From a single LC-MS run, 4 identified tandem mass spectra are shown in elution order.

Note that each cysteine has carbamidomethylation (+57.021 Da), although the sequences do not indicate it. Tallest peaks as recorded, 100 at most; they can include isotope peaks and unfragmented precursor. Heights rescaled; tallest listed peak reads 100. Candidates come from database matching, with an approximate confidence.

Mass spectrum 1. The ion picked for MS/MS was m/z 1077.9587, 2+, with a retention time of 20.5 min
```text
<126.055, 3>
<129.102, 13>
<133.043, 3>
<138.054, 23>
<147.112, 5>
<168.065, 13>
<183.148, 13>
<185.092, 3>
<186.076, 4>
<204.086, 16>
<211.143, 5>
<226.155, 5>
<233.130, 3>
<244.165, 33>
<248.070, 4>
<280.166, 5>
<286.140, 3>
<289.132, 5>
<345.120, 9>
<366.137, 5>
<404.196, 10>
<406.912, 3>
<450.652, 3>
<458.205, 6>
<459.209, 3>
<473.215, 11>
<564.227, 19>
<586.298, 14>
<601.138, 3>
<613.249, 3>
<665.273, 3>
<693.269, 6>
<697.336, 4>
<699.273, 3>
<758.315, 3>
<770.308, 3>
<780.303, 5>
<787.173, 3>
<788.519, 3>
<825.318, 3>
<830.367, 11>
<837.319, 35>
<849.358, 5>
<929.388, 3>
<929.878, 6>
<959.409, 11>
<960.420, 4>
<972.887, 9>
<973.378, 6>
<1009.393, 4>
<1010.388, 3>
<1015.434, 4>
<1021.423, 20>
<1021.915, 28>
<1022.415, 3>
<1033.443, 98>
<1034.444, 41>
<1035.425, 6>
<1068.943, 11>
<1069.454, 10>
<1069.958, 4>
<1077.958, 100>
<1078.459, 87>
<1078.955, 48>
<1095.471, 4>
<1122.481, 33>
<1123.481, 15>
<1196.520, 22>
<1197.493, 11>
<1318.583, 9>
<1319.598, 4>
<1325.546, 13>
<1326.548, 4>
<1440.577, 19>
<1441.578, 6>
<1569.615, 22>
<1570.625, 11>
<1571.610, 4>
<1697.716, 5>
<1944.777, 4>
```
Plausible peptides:
1. LPSCKEDEYPVGSECCPK - 0.99
Molecular formula: C89H139N23O33S3; Error: -1.8 ppm; Observed mass: 2153.903 Da
Assignments: 1077.958: parent^2 | 1033.443: y9 | 1078.459: parent^2+i | 1078.955: parent^2+2i | 1034.444: y9+i | 837.319: y7 | 1122.481: b9 | 244.165: y2 | 1569.615: y13 | 1196.520: y10 | 1021.423: y17^2 | 564.227: y4 | 1440.577: y12 | 1123.481: b9+i | 586.298: b5 | 183.148: a2 | 1325.546: y11 | 129.102: y1-H2O | 1068.943: parent-H2O^2 | 959.409: b8 | 830.367: b7 | 473.215: internal PSCK | 1570.625: y13+i | 404.196: y3 | 1069.454: parent-H2O^2+i | 345.120: internal PSC | 972.887: y16^2 | 1318.583: b11 | 1441.578: y12+i | 693.269: y5 | 458.205: b4 | 849.358: y14^2 | 226.155: y2-H2O | 280.166: b3-H2O | 780.303: y6 | 1697.716: y14 | 147.112: y1 | 289.132: internal CK | 211.143: b2 | 1944.777: y16 | 697.336: b6-H2O | 1069.958: parent-H2O^2+2i | 1326.548: y11+i | 248.070: internal SC | 1015.434: y9-H2O | 960.420: b8+i | 929.388: y15^2 | 185.092: internal PS | 133.043: imm C(cam) | 459.209: b4+i

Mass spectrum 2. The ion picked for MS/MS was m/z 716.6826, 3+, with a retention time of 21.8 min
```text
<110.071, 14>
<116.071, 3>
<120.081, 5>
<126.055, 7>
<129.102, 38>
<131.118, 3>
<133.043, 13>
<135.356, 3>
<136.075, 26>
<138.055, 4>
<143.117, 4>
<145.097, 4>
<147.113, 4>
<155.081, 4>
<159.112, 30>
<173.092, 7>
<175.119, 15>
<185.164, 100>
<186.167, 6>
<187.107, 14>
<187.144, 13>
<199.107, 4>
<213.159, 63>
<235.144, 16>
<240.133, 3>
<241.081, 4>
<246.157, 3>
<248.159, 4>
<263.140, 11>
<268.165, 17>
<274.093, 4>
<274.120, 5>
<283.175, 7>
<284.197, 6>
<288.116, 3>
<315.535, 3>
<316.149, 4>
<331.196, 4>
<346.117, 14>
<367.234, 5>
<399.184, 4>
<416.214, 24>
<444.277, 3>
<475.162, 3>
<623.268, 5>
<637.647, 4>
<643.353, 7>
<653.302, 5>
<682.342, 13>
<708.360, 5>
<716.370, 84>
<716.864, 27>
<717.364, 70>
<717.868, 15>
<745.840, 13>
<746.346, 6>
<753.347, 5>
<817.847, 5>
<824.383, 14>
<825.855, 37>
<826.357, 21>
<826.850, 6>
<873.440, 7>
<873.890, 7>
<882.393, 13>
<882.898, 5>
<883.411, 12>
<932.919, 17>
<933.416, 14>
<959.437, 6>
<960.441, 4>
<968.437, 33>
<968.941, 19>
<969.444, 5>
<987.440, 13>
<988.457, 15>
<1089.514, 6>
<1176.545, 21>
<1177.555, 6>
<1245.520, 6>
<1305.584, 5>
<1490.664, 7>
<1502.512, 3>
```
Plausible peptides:
1. VLATLCGQESTDTERAPGKD - 0.99
Molecular formula: C87H146N26O35S; Error: +4.4 ppm; Observed mass: 2147.026 Da
Assignments: 185.164: a2 | 213.159: b2 | 825.855: y15^2 | 968.437: y18^2 | 416.214: y4 | 826.357: y15^2+i | 1176.545: y11 | 968.941: y18^2+i | 932.919: y17^2 | 988.457: y9 | 346.117: internal CGQ | 933.416: y17^2+i | 133.043: imm C(cam) | 882.393: y16^2 | 745.840: y14^2 | 873.440: y8 | 1490.664: y14 | 283.175: internal PGK | 873.890: y16-NH3^2 | 173.092: internal AT | 643.353: y6 | 959.437: y18-H2O^2 | 1177.555: y11+i | 186.167: a2+i | 746.346: y14^2+i | 284.197: b3 | 1089.514: y10 | 969.444: y18^2+2i | 1305.584: y12 | 882.898: y16^2+i | 653.302: y12^2 | 367.234: b4-H2O | 274.120: internal LC | 399.184: y4-NH3 | 145.097: internal AT-CO | 155.081: internal PG | 475.162: internal CGQE

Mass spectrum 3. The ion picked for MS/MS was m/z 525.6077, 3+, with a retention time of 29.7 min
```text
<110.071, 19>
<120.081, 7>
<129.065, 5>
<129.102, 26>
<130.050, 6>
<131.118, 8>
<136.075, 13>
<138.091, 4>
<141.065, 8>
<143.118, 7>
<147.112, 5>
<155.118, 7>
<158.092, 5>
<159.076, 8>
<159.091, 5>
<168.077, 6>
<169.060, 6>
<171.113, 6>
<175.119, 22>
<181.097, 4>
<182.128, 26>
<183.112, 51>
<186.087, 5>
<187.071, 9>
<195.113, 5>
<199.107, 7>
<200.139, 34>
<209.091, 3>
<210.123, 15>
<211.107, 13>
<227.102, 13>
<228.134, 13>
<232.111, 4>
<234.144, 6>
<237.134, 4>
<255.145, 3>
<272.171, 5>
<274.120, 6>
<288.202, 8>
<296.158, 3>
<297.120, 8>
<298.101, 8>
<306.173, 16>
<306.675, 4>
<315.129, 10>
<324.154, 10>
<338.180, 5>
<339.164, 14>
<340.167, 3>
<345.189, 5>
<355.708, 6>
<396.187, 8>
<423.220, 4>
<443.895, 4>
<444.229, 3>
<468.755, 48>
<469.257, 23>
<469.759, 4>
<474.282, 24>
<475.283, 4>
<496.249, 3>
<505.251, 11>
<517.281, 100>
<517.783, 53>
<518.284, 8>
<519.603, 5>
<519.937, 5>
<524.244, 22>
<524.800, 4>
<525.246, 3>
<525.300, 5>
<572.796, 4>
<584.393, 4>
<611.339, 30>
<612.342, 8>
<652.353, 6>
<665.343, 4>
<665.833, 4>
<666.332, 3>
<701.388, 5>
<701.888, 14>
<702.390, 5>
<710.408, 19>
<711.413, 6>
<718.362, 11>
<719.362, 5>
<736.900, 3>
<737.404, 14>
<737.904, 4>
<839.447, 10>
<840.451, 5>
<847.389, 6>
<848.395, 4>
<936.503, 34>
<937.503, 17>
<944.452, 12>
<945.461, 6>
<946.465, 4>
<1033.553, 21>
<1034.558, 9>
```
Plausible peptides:
1. QVQGEPPEVHWLR - 0.99
Molecular formula: C71H107N21O20; Error: +0.7 ppm; Observed mass: 1573.801 Da
Assignments: 517.281: y8^2 | 517.783: y8^2+i | 468.755: y7^2 | 200.139: a2 | 936.503: y7 | 611.339: y4 | 474.282: y3 | 469.257: y7^2+i | 175.119: y1 | 1033.553: y8 | 710.408: y5 | 110.071: imm H | 937.503: y7+i | 306.173: y4^2 | 210.123: b2-H2O | 339.164: b3-NH3 | 227.102: internal EP | 211.107: b2-NH3 | 228.134: b2 | 839.447: y6 | 315.129: internal QGE | 324.154: internal EPP | 1034.558: y8+i | 187.071: internal GE | 297.120: internal QGE-H2O | 288.202: y2 | 612.342: y4+i | 518.284: y8^2+2i | 159.076: internal GE-CO | 396.187: b4-NH3 | 199.107: internal EP-CO | 847.389: b8-H2O | 711.413: y5+i | 169.060: internal GE-H2O | 355.708: y5^2 | 519.603: parent-H2O^3 | 186.087: internal QG | 338.180: b3-H2O | 519.937: parent-H2O^3+i | 158.092: y1-NH3 | 195.113: internal PP | 159.091: imm W | 840.451: y6+i | 665.833: y11-NH3^2 | 665.343: y11-H2O^2 | 475.283: y3+i | 423.220: internal PPEV | 572.796: y9-H2O^2 | 469.759: y7^2+2i | 237.134: internal VH | 848.395: b8-H2O+i | 306.675: y4^2+i | 666.332: y11-NH3^2+i | 340.167: b3-NH3+i | 209.091: internal EP-H2O

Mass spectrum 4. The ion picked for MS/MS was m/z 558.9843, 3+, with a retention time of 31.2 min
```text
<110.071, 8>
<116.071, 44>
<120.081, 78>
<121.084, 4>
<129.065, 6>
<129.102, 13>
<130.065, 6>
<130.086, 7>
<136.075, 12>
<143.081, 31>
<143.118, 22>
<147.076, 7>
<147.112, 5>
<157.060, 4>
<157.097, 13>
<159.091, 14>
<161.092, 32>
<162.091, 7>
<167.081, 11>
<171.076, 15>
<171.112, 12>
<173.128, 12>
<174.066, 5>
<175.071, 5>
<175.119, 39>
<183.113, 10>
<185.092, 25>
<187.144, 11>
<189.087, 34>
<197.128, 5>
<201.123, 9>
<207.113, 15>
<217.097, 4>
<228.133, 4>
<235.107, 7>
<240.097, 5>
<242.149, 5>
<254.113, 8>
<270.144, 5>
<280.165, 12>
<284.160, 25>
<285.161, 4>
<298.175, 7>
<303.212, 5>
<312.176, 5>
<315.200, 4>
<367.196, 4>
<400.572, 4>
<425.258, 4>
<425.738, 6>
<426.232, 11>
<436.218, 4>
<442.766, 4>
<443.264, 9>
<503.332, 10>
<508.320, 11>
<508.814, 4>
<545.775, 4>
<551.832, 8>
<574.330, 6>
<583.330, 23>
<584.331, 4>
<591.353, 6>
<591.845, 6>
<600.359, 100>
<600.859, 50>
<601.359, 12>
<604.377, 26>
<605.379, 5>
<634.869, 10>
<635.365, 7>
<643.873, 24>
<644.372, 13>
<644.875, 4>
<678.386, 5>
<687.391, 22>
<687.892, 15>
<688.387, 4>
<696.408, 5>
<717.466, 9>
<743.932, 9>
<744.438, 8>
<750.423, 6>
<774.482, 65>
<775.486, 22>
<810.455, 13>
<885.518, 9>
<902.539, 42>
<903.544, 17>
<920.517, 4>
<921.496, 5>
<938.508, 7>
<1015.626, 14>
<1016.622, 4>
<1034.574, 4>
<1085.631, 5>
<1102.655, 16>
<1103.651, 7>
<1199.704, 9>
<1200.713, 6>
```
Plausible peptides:
1. STISSPSLQGLTSLKR - 0.99
Molecular formula: C71H127N21O25; Error: -0.1 ppm; Observed mass: 1673.931 Da
Assignments: 600.359: y11^2 | 774.482: y7 | 600.859: y11^2+i | 902.539: y8 | 175.119: y1 | 189.087: b2 | 161.092: a2 | 604.377: y5 | 284.160: b3-H2O | 185.092: internal SP | 643.873: y12^2 | 775.486: y7+i | 687.391: y13^2 | 143.118: internal GL-CO | 903.544: y8+i | 1102.655: y10 | 171.076: b2-H2O | 687.892: y13^2+i | 1015.626: y9 | 644.372: y12^2+i | 157.097: internal SP-CO | 280.165: internal PSL-H2O | 171.112: internal GL | 601.359: y11^2+2i | 173.128: internal IS-CO | 508.320: y9^2 | 167.081: internal SP-H2O | 426.232: internal PSLQ | 503.332: y4 | 634.869: y12-H2O^2 | 183.113: internal IS-H2O | 717.466: y6 | 743.932: y14^2 | 1199.704: y11 | 443.264: y8-NH3^2 | 885.518: y8-NH3 | 201.123: internal IS | 551.832: y10^2 | 744.438: y14^2+i | 1103.651: y10+i | 298.175: internal PSL | 147.076: internal SS-CO | 591.845: y11-NH3^2 | 1200.713: y11+i | 591.353: y11-H2O^2 | 605.379: y5+i | 1085.631: y10-NH3 | 175.071: internal SS | 678.386: y13-H2O^2 | 242.149: internal LQ | 303.212: y2 | 285.161: b3-H2O+i | 688.387: y13^2+2i | 1016.622: y9+i | 442.766: y8-H2O^2 | 157.060: internal SS-H2O | 644.875: y12^2+2i

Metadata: Sample organism: Homo sapiens. Experimental condition: material: urine; clinical group: healthy; extract: protein fraction (ultrafiltration retentate, digested); fraction: fraction 6; method: LC-MS/MS, Q Exactive. The data were collected using HCD fragmentation.